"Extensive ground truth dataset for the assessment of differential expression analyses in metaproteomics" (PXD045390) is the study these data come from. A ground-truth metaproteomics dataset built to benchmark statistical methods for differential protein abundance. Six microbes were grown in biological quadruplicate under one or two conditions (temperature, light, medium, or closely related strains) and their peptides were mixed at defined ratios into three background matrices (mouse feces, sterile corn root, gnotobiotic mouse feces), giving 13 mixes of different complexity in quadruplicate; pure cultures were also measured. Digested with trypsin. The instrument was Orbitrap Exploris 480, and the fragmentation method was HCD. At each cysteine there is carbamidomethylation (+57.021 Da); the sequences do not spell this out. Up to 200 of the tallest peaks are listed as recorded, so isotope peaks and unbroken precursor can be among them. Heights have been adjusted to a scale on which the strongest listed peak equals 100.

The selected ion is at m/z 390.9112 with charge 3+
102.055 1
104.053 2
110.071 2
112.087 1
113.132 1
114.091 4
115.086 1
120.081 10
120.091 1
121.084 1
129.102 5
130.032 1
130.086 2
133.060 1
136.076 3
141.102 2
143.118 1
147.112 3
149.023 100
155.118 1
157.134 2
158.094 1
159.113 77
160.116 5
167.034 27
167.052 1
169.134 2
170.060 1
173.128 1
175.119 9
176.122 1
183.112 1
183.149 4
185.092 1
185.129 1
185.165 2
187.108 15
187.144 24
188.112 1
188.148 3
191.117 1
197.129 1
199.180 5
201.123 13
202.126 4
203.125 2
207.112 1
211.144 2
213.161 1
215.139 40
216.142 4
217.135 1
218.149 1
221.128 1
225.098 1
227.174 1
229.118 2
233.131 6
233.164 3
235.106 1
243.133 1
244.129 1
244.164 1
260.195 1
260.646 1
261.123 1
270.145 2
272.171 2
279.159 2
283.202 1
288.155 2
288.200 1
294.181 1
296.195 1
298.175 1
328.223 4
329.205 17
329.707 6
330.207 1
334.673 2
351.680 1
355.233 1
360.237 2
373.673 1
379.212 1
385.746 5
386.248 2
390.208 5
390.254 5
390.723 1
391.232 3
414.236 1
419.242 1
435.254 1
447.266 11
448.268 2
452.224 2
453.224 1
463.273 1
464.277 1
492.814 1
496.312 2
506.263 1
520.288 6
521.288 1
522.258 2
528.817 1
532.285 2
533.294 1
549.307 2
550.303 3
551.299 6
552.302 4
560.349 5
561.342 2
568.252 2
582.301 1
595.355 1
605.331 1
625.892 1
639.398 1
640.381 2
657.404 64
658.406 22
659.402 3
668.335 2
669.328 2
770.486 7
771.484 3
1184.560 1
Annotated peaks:
R-NH3 immonium: 112.09
y1-NH3: 158.09
a2: 159.11
a2 isotope: 160.12
internal-VT-CO: 173.13
y1: 175.12
y1 isotope: 176.12
internal-VT-H2O: 183.11
internal-IP-CO: 183.15
b2: 187.11
internal-TL-CO: 187.14
b2 isotope: 188.11
internal-TL-CO isotope: 188.15
internal-TL-H2O: 197.13
internal-LI-CO: 199.18
internal-VT: 201.12
internal-VT isotope: 202.13
internal-IP: 211.14
internal-TL: 215.14
internal-TL isotope: 216.14
internal-LI: 227.17
b3-H2O: 270.15
b3: 288.16
internal-PLS: 298.18
internal-TLI: 328.22
y6^2+: 329.21
y6^2+ isotope: 329.71
y6^2+ 2nd isotope: 330.21
y3: 360.24
y7^2+: 385.75
y7^2+ isotope: 386.25
y4: 447.27
y4 isotope: 448.27
y9^2+: 492.81
b5-H2O: 496.31
y5: 560.35
y6-H2O: 639.40
y6-NH3: 640.38
y6: 657.40
y6 isotope: 658.41
y7: 770.49
y7 isotope: 771.48
Possible peptides:
1) SVTLIPLSGKR (99%)
Modified residues: none
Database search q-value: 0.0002
Precursor neutral mass: 1169.712 Da
Stretches of unproven order: S1-V2, G9-K10